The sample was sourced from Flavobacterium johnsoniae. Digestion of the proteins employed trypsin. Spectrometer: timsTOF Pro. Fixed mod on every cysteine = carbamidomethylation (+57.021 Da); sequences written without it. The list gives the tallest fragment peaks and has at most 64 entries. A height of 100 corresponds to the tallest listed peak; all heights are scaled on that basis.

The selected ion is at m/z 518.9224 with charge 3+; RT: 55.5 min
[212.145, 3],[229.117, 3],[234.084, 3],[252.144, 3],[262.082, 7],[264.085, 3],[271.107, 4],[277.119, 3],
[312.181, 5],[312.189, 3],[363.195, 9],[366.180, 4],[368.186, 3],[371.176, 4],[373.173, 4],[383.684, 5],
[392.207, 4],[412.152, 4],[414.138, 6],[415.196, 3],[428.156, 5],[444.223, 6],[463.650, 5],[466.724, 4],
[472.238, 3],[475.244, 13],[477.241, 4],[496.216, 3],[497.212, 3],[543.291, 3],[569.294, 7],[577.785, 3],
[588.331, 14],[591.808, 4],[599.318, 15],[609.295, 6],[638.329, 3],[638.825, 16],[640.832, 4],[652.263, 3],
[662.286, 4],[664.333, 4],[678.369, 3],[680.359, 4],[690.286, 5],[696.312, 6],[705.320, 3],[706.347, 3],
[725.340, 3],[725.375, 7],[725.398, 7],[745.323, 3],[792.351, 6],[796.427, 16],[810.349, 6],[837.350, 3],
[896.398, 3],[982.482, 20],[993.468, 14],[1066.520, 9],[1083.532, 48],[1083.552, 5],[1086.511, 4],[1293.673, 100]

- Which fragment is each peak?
  y(2) +HR: 312.181
y(3) +Y: 475.244
y(4) +L: 588.331
y(5) +H: 725.375
y(5) 2+: 363.195
y(6) +A: 796.427
y(8) +GE: 982.482
y(9) +T: 1083.532
y(11) +PI: 1293.673
b(2) +TC: 262.082
y(9)-NH3: 1066.520
y(11)-H2O 2+: 638.329
y(11)-NH3 2+: 638.825
internal CPI: 371.176
internal PITGEA: 569.294

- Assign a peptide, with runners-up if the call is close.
  * TCPITGEAHLYHR	almost certain, 99%

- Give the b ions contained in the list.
  b2.

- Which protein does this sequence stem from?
  Large ribosomal subunit protein bL32 (rpmF, A5FM90), residues 29 to 41.